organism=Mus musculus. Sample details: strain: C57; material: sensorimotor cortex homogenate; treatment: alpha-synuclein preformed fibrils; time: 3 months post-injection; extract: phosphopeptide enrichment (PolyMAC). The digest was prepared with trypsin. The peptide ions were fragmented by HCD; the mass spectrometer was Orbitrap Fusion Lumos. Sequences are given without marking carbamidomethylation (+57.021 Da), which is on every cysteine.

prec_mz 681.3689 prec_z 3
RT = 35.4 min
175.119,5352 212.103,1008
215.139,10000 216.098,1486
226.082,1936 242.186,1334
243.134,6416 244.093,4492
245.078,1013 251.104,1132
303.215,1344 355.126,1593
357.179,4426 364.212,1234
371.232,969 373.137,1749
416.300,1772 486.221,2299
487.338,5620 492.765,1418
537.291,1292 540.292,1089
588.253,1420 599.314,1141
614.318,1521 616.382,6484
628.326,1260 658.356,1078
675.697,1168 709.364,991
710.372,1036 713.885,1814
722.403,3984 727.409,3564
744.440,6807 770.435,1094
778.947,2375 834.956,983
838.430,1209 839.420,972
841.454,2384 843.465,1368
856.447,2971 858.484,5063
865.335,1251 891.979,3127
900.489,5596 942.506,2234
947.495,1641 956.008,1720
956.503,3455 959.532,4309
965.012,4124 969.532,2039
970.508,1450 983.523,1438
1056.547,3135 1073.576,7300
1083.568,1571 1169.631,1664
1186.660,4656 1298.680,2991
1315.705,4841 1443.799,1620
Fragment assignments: 175.119 [y1] | 303.215 [y2] | 416.300 [y3] | 487.338 [y4] | 616.382 [y5] | 744.440 [y6] | 858.484 [y7] | 959.532 [y8] | 1073.576 [y9] | 537.291 [y9^2+] | 1186.660 [y10] | 1315.705 [y11] | 658.356 [y11^2+] | 1443.799 [y12] | 722.403 [y12^2+] | 778.947 [y13^2+] | 843.465 [y14^2+] | 900.489 [y15^2+] | 965.012 [y16^2+] | 243.134 [b2] | 357.179 [b3] | 486.221 [b4] | 727.409 [b6] | 856.447 [b7] | 969.532 [b8] | 1083.568 [b9] | 364.212 [y6-NH3^2+] | 841.454 [y7-NH3] | 942.506 [y8-NH3] | 1056.547 [y9-NH3] | 1169.631 [y10-NH3] | 713.885 [y12-NH3^2+] | 770.435 [y13-NH3^2+] | 834.956 [y14-NH3^2+] | 891.979 [y15-NH3^2+] | 956.008 [y16-H2O^2+] | 956.503 [y16-NH3^2+] | 710.372 [b6-NH3] | 838.430 [b7-H2O] | 839.420 [b7-NH3] | 215.139 [a2] | 675.697 [precursor-NH3^3+] | 216.098 [int NT] | 226.082 [int EN-H2O] | 242.186 [int LK] | 244.093 [int EN] | 355.126 [int ENE-H2O] | 371.232 [int ELK] | 373.137 [int ENE]
Call: IENELKEINTNQEALKR
Probability correct: 0.99
Mods: none | Formula: C86H148N26O31 | Calculated mass: 2041.0804 Da | Error: +2.2 ppm | Bond coverage: 16 of 16 | Observed mass: 2041.085 Da | Residues the ladder does not order: none